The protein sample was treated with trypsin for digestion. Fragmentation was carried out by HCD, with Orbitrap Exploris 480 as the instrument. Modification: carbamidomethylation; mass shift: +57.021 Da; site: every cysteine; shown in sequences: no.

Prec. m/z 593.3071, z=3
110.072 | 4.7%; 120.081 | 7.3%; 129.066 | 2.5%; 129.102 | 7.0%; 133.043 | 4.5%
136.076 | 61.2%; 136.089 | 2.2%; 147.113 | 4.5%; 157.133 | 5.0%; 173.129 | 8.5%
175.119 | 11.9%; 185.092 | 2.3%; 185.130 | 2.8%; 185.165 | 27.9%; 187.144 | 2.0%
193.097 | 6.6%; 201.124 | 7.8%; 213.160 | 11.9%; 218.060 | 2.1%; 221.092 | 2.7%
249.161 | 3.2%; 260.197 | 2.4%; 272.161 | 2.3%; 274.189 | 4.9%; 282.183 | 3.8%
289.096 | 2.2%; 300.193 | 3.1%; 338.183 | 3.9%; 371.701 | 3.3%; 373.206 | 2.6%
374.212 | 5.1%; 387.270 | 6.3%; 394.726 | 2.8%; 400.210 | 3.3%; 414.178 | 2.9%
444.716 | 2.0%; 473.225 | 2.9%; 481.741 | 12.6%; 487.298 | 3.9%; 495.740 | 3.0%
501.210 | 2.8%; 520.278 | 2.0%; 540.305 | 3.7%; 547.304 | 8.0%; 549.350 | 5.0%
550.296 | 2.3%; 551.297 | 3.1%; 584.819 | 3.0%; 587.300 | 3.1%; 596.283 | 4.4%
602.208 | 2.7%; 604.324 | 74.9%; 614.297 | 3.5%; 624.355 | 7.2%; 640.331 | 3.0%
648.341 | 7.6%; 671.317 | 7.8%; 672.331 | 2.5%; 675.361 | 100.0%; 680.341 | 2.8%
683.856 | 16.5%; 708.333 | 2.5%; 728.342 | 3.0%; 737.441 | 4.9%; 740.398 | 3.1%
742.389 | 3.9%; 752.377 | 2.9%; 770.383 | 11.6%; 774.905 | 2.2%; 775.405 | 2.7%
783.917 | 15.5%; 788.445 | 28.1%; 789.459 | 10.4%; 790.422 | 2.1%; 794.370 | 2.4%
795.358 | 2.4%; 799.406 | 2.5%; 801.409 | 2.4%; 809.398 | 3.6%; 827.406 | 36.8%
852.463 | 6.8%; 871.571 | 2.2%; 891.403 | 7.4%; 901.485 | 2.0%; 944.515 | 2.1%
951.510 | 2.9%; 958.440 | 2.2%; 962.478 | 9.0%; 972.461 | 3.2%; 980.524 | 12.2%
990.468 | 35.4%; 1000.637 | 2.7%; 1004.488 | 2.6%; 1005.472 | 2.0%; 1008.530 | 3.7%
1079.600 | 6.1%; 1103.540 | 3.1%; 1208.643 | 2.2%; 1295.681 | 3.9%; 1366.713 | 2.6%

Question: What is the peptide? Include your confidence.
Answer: FEHSLGVGYLAGCLVR - secure, 99%

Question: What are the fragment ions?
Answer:
  110.07 immonium H
  120.08 immonium F
  129.07 internal AG
  133.04 immonium C(cam)
  136.08 immonium Y
  157.13 internal LA-CO
  173.13 internal SL-CO
  175.12 y1
  185.13 internal LA
  193.10 internal GY-CO
  201.12 internal SL
  218.06 internal GC
  221.09 internal GY
  274.19 y2
  289.10 internal AGC
  338.18 y6²⁺
  387.27 y3
  394.73 y7²⁺
  414.18 b3
  495.74 b9²⁺
  501.21 b4
  547.30 y4
  587.30 precursor-H2O³⁺
  596.28 b5-H2O
  604.32 y5
  614.30 b5
  671.32 b6
  675.36 y6
  742.39 y14-H2O²⁺
  752.38 b7-H2O
  770.38 b7
  788.45 y7
  799.41 a8
  809.40 b8-H2O
  827.41 b8
  951.51 y8
  962.48 a9
  972.46 b9-H2O
  990.47 b9
  1008.53 y9
Likely interfering peptide: LVSLASEVQDLHLAQR (3+), giving b2 213.16, b3 300.19, y3 374.21, y4 487.30, y5 624.36, y6 737.44, y7 852.46, y8 980.52, y9 1079.60, y10 1208.64, y12 1366.71